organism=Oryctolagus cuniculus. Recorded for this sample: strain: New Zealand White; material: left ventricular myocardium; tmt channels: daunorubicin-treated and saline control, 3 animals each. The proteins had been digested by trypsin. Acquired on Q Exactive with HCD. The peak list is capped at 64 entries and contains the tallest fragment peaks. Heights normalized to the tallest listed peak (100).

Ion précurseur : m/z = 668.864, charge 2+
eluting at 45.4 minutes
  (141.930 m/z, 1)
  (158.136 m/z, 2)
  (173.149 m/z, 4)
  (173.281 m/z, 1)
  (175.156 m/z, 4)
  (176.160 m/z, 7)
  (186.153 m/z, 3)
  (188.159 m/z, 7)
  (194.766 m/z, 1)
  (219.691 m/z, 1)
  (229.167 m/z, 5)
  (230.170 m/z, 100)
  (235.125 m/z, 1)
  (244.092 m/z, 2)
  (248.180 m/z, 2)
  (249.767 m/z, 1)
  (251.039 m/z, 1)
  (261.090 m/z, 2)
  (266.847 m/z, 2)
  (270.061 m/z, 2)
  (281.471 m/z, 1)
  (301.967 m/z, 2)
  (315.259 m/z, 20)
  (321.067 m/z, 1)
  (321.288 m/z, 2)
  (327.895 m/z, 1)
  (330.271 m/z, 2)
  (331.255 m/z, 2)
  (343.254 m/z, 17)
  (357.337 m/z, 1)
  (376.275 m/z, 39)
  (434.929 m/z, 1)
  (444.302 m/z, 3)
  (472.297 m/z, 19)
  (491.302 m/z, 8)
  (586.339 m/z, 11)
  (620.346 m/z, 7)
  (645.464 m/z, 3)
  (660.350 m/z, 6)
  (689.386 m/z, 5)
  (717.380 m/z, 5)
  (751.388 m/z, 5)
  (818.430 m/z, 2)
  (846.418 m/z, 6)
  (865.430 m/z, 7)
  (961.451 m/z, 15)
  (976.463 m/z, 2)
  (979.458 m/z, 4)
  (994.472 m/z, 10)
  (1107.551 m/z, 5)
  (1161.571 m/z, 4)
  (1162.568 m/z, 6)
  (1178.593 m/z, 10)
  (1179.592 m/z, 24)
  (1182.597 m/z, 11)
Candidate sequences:
1) (tmt)-IENMEDK(tmt), confident
Theoretical neutral mass: 1335.7110 Da
Matched intensity: 69%
Cleavages seen: 6 of 6
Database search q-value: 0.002
Source protein: Myosin-binding protein C, cardiac-type (MYBPC3, A0A5F9D9Z5)
Location: 1025-1031
Taxon: Oryctolagus cuniculus
Residues the ladder does not order: none
Peaks accounted for: 230.170 tag ion; 244.092 internal EN; 261.090 internal ME; 315.259 a_1; 343.254 b_1; 376.275 y_1; 444.302 a_2; 472.297 b_2; 491.302 y_2; 586.339 b_3; 620.346 y_3; 660.350 parent-NH3++; 689.386 a_4; 717.380 b_4; 751.388 y_4; 818.430 a_5; 846.418 b_5; 865.430 y_5; 961.451 b_6; 976.463 y_6-H2O; 994.472 y_6